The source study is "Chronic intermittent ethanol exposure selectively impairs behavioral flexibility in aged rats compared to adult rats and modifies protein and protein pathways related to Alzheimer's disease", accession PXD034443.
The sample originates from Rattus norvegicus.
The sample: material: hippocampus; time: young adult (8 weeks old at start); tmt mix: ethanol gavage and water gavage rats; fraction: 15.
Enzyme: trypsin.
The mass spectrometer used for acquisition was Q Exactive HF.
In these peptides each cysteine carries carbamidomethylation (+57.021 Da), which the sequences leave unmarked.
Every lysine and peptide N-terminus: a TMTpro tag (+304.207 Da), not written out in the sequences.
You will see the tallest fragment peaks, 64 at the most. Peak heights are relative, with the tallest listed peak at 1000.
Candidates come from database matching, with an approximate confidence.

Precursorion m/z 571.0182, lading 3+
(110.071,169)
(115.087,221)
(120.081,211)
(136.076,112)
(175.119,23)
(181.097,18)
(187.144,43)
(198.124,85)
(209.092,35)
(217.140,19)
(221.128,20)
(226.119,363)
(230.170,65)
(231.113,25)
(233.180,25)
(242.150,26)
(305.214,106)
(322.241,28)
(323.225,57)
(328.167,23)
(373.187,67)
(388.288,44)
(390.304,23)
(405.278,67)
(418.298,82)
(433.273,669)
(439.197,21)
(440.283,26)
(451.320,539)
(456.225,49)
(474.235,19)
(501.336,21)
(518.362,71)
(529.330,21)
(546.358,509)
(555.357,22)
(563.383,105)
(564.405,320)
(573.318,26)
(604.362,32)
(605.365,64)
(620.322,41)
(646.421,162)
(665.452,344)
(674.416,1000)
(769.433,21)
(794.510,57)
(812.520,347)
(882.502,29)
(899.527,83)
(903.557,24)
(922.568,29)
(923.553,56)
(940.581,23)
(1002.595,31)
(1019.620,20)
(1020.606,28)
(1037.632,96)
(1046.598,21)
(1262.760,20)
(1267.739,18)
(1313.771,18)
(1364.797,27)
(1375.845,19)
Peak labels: 120.081 = imm. F, 198.124 = QP-CO internal, 226.119 = QP internal, 242.150 = LQ internal, 305.214 = cleaved tag, 373.187 = PQF internal, 405.278 = a1, 433.273 = b1, 451.320 = y1, 474.235 = PQFT internal, 518.362 = a2, 529.330 = b2-NH3, 546.358 = b2, 564.405 = y2, 646.421 = a3, 665.452 = y3, 674.416 = b3, 794.510 = y4-H2O, 812.520 = y4, 882.502 = b5-NH3, 899.527 = b5, 922.568 = y5-H2O, 923.553 = y5-NH3, 940.581 = y5, 1019.620 = y6-H2O, 1020.606 = y6-NH3, 1037.632 = y6, 1046.598 = b6
Sequence: QLQPQFTLK - 99%
Calculated mass: 1710.0325 Da | Precursor mass error: +0.1 ppm | Share of listed intensity explained: 77% | Cleavages seen: 8 of 8